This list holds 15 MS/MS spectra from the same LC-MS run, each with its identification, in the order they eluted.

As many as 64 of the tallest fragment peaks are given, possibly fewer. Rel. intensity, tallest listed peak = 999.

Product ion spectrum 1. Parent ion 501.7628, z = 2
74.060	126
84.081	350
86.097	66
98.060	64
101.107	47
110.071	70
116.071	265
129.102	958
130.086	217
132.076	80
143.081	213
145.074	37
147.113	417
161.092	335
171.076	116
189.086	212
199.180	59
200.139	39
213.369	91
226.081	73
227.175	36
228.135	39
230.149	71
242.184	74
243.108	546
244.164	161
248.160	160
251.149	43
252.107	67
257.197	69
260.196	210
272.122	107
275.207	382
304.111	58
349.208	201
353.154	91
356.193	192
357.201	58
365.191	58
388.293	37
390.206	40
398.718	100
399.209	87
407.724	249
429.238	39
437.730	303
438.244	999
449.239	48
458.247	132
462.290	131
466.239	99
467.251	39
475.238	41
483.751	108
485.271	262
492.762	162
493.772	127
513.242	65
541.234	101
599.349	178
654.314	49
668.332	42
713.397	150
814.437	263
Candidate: STTNHITTK
Est. probability: 0.99
Lower-ranked matches: none close
PTMs: none | Molecular formula: C41H71N13O16 | Cleavages seen: 8 of 8 | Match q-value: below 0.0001
Annotation: 74.060 [immonium T], 84.081 [immonium K-NH3], 86.097 [immonium L/I], 101.107 [immonium K], 110.071 [immonium H], 129.102 [y(1)-H2O], 130.086 [y(1)-NH3], 147.113 [y(1)], 161.092 [a(2)], 171.076 [b(2)-H2O], 189.086 [b(2)], 230.149 [y(2)-H2O], 248.160 [y(2)], 272.122 [b(3)-H2O], 349.208 [y(3)], 353.154 [int. TNH], 357.201 [y(6)^2], 365.191 [int. NHI], 398.718 [y(7)-H2O^2], 399.209 [y(7)-NH3^2], 407.724 [y(7)^2], 449.239 [y(8)-H2O^2], 458.247 [y(8)^2], 462.290 [y(4)], 466.239 [int. TNHI], 492.762 [parent-H2O^2], 513.242 [a(5)], 541.234 [b(5)], 599.349 [y(5)], 654.314 [b(6)], 713.397 [y(6)], 814.437 [y(7)]

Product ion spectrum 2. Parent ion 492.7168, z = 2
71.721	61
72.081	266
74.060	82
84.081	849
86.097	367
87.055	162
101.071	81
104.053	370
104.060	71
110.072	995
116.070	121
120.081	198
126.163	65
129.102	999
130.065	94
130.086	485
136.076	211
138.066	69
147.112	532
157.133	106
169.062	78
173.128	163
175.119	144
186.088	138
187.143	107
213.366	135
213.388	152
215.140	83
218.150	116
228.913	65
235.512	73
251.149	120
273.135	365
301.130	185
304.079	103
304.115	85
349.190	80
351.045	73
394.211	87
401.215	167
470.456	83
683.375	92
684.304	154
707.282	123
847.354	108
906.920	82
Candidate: HYYGDAMK
Est. probability: 0.99
Lower-ranked matches: none close
PTMs: none | Molecular formula: C44H61N11O13S | Cleavages seen: 5 of 7 | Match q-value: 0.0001
Annotation: 84.081 [immonium K-NH3], 104.053 [immonium M], 110.072 [immonium H], 129.102 [y(1)-H2O], 130.086 [y(1)-NH3], 136.076 [immonium Y], 147.112 [y(1)], 273.135 [a(2)], 301.130 [b(2)], 349.190 [y(3)], 684.304 [y(6)], 707.282 [b(6)], 847.354 [y(7)]

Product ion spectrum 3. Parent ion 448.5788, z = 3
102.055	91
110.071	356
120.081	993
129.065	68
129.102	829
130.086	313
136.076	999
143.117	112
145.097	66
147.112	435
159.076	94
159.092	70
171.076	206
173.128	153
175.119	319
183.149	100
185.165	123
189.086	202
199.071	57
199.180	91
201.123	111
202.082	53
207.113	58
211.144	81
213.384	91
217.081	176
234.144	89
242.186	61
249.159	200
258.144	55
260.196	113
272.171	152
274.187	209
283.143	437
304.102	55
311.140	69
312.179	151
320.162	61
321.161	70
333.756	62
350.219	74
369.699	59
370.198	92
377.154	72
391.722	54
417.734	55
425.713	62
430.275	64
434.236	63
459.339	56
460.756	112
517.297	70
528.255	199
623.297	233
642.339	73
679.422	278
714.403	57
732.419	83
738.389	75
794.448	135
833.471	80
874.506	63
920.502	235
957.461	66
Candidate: FYISTNTKLEK
Est. probability: 0.99
Lower-ranked matches: none close
PTMs: none | Molecular formula: C62H98N14O19 | Cleavages seen: 5 of 10 | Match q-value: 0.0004
Annotation: 102.055 [immonium E], 120.081 [immonium F], 129.102 [y(1)-H2O], 130.086 [y(1)-NH3], 136.076 [immonium Y], 147.112 [y(1)], 258.144 [y(2)-H2O], 283.143 [a(2)], 311.140 [b(2)], 460.756 [y(8)^2], 517.297 [y(9)^2], 732.419 [y(6)], 833.471 [y(7)], 920.502 [y(8)]

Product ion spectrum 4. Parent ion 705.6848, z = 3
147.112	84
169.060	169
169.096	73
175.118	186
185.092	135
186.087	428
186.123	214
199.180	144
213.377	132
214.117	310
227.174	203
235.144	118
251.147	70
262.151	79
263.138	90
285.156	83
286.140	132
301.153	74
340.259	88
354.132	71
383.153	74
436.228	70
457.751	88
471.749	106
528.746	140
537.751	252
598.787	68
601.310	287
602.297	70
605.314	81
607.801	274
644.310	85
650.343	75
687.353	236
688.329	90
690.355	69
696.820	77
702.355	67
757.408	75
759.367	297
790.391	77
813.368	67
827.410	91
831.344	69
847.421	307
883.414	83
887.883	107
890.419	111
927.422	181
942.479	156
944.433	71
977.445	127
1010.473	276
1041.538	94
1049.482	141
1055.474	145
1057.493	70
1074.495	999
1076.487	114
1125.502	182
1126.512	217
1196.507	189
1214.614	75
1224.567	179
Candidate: ITKEDAVNAVPSMGTPTGGNR
Est. probability: 0.90
Lower-ranked matches: none close
PTMs: none | Molecular formula: C87H147N27O32S | Cleavages seen: 10 of 20 | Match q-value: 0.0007
Annotation: 175.118 [y(1)], 286.140 [int. DAV], 301.153 [y(6)^2], 436.228 [b(8)^2], 471.749 [b(9)^2], 528.746 [y(11)-H2O^2], 537.751 [y(11)^2], 601.310 [y(6)], 702.355 [y(7)], 757.408 [b(7)], 759.367 [y(8)], 890.419 [y(9)], 942.479 [b(9)], 977.445 [y(10)], 1041.538 [b(10)], 1057.493 [y(11)-NH3], 1074.495 [y(11)]
Apparently also in the isolation window: GQVDYGLDAQESK (2+), giving 147.112 [y(1)], 186.087 [b(2)], 285.156 [b(3)], 790.391 [y(7)], 1010.473 [y(9)], 1125.502 [y(10)], 1224.567 [y(11)]

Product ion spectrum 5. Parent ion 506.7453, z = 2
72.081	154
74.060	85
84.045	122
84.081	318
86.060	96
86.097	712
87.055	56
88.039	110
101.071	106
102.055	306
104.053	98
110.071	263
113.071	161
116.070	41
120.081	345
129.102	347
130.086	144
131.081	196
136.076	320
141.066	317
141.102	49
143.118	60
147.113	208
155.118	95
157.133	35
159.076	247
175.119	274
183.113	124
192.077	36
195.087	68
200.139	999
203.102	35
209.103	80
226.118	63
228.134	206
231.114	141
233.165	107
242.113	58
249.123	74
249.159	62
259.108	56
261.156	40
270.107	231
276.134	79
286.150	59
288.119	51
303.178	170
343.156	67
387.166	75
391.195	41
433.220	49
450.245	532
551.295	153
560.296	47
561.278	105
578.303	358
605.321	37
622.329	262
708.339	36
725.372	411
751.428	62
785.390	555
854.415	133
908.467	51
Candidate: GTEFQFQR
Est. probability: 0.99
Lower-ranked matches: none close
PTMs: none | Molecular formula: C45H65N13O14 | Cleavages seen: 6 of 7 | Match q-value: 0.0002
Annotation: 74.060 [immonium T], 84.045 [immonium E-H2O], 101.071 [immonium Q], 102.055 [immonium E], 120.081 [immonium F], 131.081 [a(2)], 141.066 [b(2)-H2O], 159.076 [b(2)], 175.119 [y(1)], 270.107 [b(3)-H2O], 286.150 [y(2)-NH3], 288.119 [b(3)], 303.178 [y(2)], 433.220 [y(3)-NH3], 450.245 [y(3)], 560.296 [y(4)-H2O], 561.278 [y(4)-NH3], 578.303 [y(4)], 708.339 [y(5)-NH3], 725.372 [y(5)], 854.415 [y(6)]

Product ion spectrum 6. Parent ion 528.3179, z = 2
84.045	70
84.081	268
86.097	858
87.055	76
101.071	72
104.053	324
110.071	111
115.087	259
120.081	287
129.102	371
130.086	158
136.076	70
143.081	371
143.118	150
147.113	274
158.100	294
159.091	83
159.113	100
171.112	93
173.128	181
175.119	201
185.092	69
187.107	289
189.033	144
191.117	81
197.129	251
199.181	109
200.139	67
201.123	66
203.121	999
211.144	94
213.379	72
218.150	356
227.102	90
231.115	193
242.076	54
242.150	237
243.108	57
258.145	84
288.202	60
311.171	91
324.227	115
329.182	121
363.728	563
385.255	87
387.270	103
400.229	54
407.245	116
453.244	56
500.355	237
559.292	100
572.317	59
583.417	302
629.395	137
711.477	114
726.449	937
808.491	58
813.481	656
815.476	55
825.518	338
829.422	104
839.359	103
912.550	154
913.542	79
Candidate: AAVSPELVIR at M+1
Est. probability: 0.90
Lower-ranked matches: none close
PTMs: none | Molecular formula: C47H83N13O14 | Cleavages seen: 8 of 9
Annotation: 84.045 [immonium E-H2O], 86.097 [immonium L/I], 115.087 [a(2)], 143.081 [b(2)], 175.119 [y(1)], 242.150 [b(3)], 258.145 [int. AVS], 288.202 [y(2)], 311.171 [b(4)-H2O], 329.182 [b(4)], 363.728 [y(6)^2], 387.270 [y(3)], 407.245 [y(7)^2], 500.355 [y(4)], 629.395 [y(5)], 726.449 [y(6)], 813.481 [y(7)], 912.550 [y(8)]

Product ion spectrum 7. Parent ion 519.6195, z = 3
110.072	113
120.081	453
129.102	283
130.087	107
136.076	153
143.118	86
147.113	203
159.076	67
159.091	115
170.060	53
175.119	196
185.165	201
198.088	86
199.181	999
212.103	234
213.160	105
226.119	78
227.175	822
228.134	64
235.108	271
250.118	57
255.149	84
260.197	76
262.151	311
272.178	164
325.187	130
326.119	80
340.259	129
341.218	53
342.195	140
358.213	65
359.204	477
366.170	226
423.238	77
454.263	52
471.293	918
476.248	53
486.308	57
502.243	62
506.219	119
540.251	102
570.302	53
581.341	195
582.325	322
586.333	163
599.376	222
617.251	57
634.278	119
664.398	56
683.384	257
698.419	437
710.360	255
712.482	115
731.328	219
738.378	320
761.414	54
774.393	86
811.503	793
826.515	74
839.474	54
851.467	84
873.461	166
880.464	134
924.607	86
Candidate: KPLFILNPQEDSR
Est. probability: 0.99
Lower-ranked matches: none close
PTMs: none | Molecular formula: C70H113N19O21 | Cleavages seen: 7 of 12 | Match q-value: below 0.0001
Annotation: 120.081 [immonium F], 175.119 [y(1)], 262.151 [y(2)], 366.170 [y(6)^2], 486.308 [b(4)], 506.219 [y(4)], 582.325 [b(10)-NH3^2], 617.251 [y(5)-NH3], 634.278 [y(5)], 712.482 [b(6)], 731.328 [y(6)], 826.515 [b(7)]
Apparently also in the isolation window: LLLVQPNLK (2+), giving 147.113 [y(1)], 227.175 [b(2)], 260.197 [y(2)], 340.259 [b(3)], 471.293 [y(4)], 698.419 [y(6)], 811.503 [y(7)]

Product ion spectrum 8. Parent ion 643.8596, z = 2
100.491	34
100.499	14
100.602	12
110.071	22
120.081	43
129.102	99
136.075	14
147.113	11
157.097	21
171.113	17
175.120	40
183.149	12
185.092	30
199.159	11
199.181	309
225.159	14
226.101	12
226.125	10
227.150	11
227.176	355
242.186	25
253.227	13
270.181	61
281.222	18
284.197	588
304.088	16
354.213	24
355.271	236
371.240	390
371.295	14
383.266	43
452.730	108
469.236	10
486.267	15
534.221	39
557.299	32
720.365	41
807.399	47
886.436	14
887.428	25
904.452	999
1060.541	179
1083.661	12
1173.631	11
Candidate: ILGVPSYADPVR
Est. probability: 0.99
Lower-ranked matches: none close
PTMs: none | Molecular formula: C59H95N15O17 | Cleavages seen: 10 of 11 | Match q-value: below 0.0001
Annotation: 129.102 [int. GV-CO], 136.075 [immonium Y], 157.097 [int. GV], 171.113 [int. LG], 175.120 [y(1)], 185.092 [int. PS], 199.181 [a(2)], 227.176 [b(2)], 270.181 [int. LGV], 284.197 [b(3)], 354.213 [y(3)-NH3], 355.271 [a(4)], 371.240 [y(3)], 383.266 [b(4)], 452.730 [y(8)^2], 469.236 [y(4)-NH3], 486.267 [y(4)], 534.221 [int. PSYAD], 557.299 [y(5)], 720.365 [y(6)], 807.399 [y(7)], 886.436 [y(8)-H2O], 887.428 [y(8)-NH3], 904.452 [y(8)], 1060.541 [y(10)], 1173.631 [y(11)]

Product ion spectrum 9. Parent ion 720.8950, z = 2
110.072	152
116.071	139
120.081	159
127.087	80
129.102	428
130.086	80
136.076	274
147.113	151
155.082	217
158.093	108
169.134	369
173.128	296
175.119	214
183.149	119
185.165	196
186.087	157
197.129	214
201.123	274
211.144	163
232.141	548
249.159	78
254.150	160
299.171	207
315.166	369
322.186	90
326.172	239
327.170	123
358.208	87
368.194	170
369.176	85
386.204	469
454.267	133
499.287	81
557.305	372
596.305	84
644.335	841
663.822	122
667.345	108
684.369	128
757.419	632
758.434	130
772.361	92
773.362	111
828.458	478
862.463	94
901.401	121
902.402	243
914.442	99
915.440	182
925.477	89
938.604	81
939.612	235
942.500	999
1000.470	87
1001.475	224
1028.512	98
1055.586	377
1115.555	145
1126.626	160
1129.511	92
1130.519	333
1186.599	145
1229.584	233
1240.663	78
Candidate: SLNALNAISPIDGR
Est. probability: 0.99
Lower-ranked matches: none close
PTMs: none | Molecular formula: C61H105N19O21 | Cleavages seen: 10 of 13 | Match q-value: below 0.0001
Annotation: 158.093 [y(1)-NH3], 173.128 [a(2)], 175.119 [y(1)], 186.087 [int. NA], 201.123 [b(2)], 232.141 [y(2)], 299.171 [int. LNA], 315.166 [b(3)], 326.172 [int. PID], 358.208 [a(4)], 368.194 [b(4)-H2O], 369.176 [b(4)-NH3], 386.204 [b(4)], 499.287 [b(5)], 557.305 [y(5)], 596.305 [b(6)-NH3], 644.335 [y(6)], 667.345 [b(7)-NH3], 684.369 [b(7)], 757.419 [y(7)], 828.458 [y(8)], 925.477 [y(9)-NH3], 942.500 [y(9)], 1055.586 [y(10)], 1126.626 [y(11)], 1240.663 [y(12)]
Apparently also in the isolation window: IPVEVEYASEFR (2+), giving 211.144 [b(2)], 322.186 [y(2)], 772.361 [y(6)], 901.401 [y(7)], 1000.470 [y(8)], 1129.511 [y(9)]

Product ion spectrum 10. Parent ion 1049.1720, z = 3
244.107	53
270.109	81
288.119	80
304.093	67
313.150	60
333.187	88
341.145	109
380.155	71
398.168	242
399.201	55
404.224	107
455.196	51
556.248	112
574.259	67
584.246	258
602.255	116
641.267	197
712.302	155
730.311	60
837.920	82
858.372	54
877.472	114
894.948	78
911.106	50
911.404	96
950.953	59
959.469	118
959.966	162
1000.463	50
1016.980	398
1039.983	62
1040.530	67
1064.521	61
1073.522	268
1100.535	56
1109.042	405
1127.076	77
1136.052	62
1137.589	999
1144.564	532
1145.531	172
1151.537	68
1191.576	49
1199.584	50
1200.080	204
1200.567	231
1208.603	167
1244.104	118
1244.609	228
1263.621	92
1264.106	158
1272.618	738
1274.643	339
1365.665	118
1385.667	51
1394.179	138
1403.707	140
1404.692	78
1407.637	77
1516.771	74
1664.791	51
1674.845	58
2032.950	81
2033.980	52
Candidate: EGTAGWGAQAAIDENGTLEHPYSTTAIAGTR
Est. probability: 0.90
Lower-ranked matches: none close
PTMs: none | Molecular formula: C134H205N39O49 | Cleavages seen: 21 of 30 | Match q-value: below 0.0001
Annotation: 244.107 [int. GW], 270.109 [b(3)-H2O], 288.119 [b(3)], 333.187 [y(3)], 341.145 [b(4)-H2O], 398.168 [b(5)-H2O], 404.224 [y(4)], 574.259 [a(6)], 584.246 [b(6)-H2O], 602.255 [b(6)], 641.267 [b(7)-H2O], 712.302 [b(8)-H2O], 730.311 [b(8)], 837.920 [y(16)^2], 858.372 [b(9)], 877.472 [y(9)], 894.948 [y(17)^2], 911.404 [b(10)-H2O], 950.953 [y(18)-NH3^2], 959.469 [y(18)^2], 959.966 [y(18)^2 isotope], 1016.980 [y(19)^2], 1040.530 [y(10)], 1064.521 [y(20)-H2O^2], 1073.522 [y(20)^2], 1100.535 [y(21)-NH3^2], 1109.042 [y(21)^2], 1136.052 [y(22)-NH3^2], 1137.589 [y(11)], 1144.564 [y(22)^2], 1199.584 [y(23)-H2O^2], 1200.080 [y(23)-NH3^2], 1208.603 [y(23)^2], 1244.104 [y(24)^2], 1244.609 [y(24)^2 isotope], 1263.621 [y(25)-H2O^2], 1264.106 [y(25)-NH3^2], 1272.618 [y(25)^2], 1274.643 [y(12)], 1365.665 [y(26)^2], 1385.667 [y(13)-H2O], 1394.179 [y(27)^2], 1403.707 [y(13)], 1516.771 [y(14)], 1674.845 [y(16)], 2032.950 [y(19)]

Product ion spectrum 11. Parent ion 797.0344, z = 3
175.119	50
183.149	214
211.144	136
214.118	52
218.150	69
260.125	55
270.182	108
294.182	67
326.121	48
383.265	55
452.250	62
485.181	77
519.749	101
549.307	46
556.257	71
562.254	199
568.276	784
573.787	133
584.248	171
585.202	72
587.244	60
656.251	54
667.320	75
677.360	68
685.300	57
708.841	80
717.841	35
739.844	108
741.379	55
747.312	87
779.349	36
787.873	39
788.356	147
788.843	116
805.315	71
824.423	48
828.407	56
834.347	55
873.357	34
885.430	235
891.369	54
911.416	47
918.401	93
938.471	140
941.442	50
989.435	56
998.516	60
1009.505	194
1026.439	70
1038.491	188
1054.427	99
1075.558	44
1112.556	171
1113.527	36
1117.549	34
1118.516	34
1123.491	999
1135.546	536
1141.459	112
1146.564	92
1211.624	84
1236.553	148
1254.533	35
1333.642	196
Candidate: MDTHVYSGYSIPPNYDSMIAK
Est. probability: 0.99
Lower-ranked matches: none close
PTMs: none | Molecular formula: C106H157N25O34S2 | Cleavages seen: 12 of 20 | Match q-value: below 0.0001
Annotation: 218.150 [y(2)], 485.181 [b(4)], 519.749 [y(9)^2], 549.307 [y(5)], 556.257 [a(5)], 568.276 [y(10)^2], 584.248 [b(5)], 587.244 [int. PPNYD], 747.312 [b(6)], 834.347 [b(7)], 873.357 [b(8)-H2O], 891.369 [b(8)], 941.442 [y(8)], 1026.439 [a(9)], 1038.491 [y(9)], 1054.427 [b(9)], 1118.516 [y(10)-NH3], 1135.546 [y(10)], 1141.459 [b(10)], 1254.533 [b(11)]

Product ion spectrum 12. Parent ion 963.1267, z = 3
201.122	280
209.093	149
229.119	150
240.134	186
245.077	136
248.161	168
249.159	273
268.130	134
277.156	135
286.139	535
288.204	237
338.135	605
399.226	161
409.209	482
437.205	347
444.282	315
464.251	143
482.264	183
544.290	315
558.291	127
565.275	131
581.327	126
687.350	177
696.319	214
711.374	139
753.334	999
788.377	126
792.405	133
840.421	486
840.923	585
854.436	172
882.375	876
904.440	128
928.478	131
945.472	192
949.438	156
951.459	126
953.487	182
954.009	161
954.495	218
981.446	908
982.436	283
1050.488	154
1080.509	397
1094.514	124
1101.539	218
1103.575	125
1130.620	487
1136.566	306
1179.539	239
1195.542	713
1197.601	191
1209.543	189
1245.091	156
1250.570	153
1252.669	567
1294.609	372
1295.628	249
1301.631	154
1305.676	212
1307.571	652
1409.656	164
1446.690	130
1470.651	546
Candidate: EGVITVEEAKGTDTYVDVVEGMQFDR
Est. probability: 0.90
Lower-ranked matches: none close
PTMs: none | Molecular formula: C124H195N31O46S | Cleavages seen: 11 of 25 | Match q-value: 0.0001
Annotation: 268.130 [b(3)-H2O], 286.139 [b(3)], 399.226 [b(4)], 482.264 [b(5)-H2O], 565.275 [y(4)], 581.327 [b(6)-H2O], 696.319 [y(5)], 753.334 [y(6)], 788.377 [b(15)-H2O^2], 882.375 [y(7)], 904.440 [b(17)^2], 928.478 [b(9)], 945.472 [b(18)-NH3^2], 981.446 [y(8)], 1080.509 [y(9)], 1195.542 [y(10)], 1197.601 [b(12)-NH3], 1245.091 [y(22)^2], 1294.609 [y(11)], 1301.631 [y(23)^2]

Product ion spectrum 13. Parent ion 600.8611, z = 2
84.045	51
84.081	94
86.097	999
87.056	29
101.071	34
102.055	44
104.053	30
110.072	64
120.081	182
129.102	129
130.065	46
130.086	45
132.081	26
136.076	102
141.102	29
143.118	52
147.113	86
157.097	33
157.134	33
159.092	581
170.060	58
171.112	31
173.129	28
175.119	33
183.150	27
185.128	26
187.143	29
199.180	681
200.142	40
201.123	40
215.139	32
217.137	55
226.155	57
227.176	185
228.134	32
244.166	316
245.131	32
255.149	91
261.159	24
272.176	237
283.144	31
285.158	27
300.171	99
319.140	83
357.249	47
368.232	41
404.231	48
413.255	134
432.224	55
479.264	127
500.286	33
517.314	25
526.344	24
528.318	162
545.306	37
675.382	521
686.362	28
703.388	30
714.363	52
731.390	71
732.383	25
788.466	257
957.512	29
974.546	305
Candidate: LIWLFGNLPK
Est. probability: 0.99
Lower-ranked matches: none close
PTMs: none | Molecular formula: C61H93N13O12 | Cleavages seen: 7 of 9 | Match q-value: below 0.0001
Annotation: 84.081 [immonium K-NH3], 86.097 [immonium L/I], 87.056 [immonium N], 120.081 [immonium F], 129.102 [y(1)-H2O], 130.086 [y(1)-NH3], 147.113 [y(1)], 159.092 [immonium W], 199.180 [a(2)], 226.155 [y(2)-H2O], 227.176 [b(2)], 228.134 [int. NL], 244.166 [y(2)], 261.159 [int. LF], 272.176 [int. IW-CO], 285.158 [int. GNL], 300.171 [int. IW], 319.140 [int. FGN], 357.249 [y(3)], 413.255 [b(3)], 432.224 [int. LFGN], 479.264 [y(8)-NH3^2], 526.344 [b(4)], 528.318 [y(5)], 675.382 [y(6)], 788.466 [y(7)], 957.512 [y(8)-NH3], 974.546 [y(8)]

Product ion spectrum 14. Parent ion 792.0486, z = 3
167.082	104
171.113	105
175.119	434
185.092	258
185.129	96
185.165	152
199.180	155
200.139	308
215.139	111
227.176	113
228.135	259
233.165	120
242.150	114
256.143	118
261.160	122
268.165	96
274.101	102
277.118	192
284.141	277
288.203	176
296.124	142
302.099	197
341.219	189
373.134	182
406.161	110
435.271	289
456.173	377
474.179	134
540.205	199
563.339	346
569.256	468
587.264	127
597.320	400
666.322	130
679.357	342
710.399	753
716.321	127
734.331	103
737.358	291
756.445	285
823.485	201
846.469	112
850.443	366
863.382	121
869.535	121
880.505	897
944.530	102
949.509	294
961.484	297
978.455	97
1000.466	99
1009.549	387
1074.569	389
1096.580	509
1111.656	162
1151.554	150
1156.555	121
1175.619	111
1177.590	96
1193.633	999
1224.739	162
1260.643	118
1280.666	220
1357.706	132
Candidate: FYMGISAQNQDGIVLAQEFSR
Est. probability: 0.90
Lower-ranked matches: none close
PTMs: none | Molecular formula: C105H160N28O33S | Cleavages seen: 5 of 20 | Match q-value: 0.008
Annotation: 175.119 [y(1)], 666.322 [y(5)], 737.358 [y(6)], 850.443 [y(7)], 949.509 [y(8)]

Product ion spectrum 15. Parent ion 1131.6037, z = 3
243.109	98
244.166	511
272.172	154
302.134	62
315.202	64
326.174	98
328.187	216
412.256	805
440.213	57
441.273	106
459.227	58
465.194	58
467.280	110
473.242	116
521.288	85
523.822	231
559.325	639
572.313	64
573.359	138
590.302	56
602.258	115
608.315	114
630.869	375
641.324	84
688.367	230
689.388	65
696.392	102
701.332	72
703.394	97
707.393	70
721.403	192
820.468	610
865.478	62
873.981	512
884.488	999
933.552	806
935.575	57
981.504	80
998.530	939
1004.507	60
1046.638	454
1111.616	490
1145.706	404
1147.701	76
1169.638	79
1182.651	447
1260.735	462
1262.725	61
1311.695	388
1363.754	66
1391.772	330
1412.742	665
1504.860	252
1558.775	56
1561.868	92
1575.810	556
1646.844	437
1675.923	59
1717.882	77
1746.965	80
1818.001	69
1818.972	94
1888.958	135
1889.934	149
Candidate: IAQAHSLVILVDMIGNAAYTEALNPVEFPAPK
Est. probability: 0.99
Lower-ranked matches: none close
PTMs: none | Molecular formula: C155H246N38O45S | Cleavages seen: 25 of 31 | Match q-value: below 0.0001
Annotation: 243.109 [int. GNA], 244.166 [y(2)], 302.134 [int. TEA], 315.202 [y(3)], 326.174 [int. PVE], 328.187 [int. LVD], 412.256 [y(4)], 440.213 [int. NPVE], 441.273 [int. ILVD], 459.227 [int. LVDM], 467.280 [b(9)^2], 473.242 [int. PVEF], 521.288 [b(5)], 523.822 [b(10)^2], 559.325 [y(5)], 573.359 [b(11)^2], 590.302 [b(6)-H2O], 608.315 [b(6)], 630.869 [b(12)^2], 688.367 [y(6)], 696.392 [b(13)^2], 703.394 [b(7)-H2O], 721.403 [b(7)], 820.468 [b(8)], 865.478 [b(17)-NH3^2], 873.981 [b(17)^2], 884.488 [y(8)], 933.552 [b(9)], 981.504 [y(9)-NH3], 998.530 [y(9)], 1046.638 [b(10)], 1111.616 [y(10)], 1145.706 [b(11)], 1182.651 [y(11)], 1260.735 [b(12)], 1311.695 [y(12)], 1391.772 [b(13)], 1412.742 [y(13)], 1504.860 [b(14)], 1558.775 [y(14)-NH3], 1561.868 [b(15)], 1575.810 [y(14)], 1646.844 [y(15)], 1675.923 [b(16)], 1717.882 [y(16)], 1746.965 [b(17)], 1818.001 [b(18)], 1888.958 [y(18)]

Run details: Organism of origin: Maribacter sp. MAR_2009_72. Experimental condition: strain: MAR_2009_72 (DSM 29384); material: cells; medium: HaHa_100V with 0.3 g/L casamino acids; treatment: galactose; dose: 2 g/L; time: harvest at OD600 0.25. Proteins were digested with trypsin. Mass spectrometer: Q Exactive HF. Fragmentation method: HCD.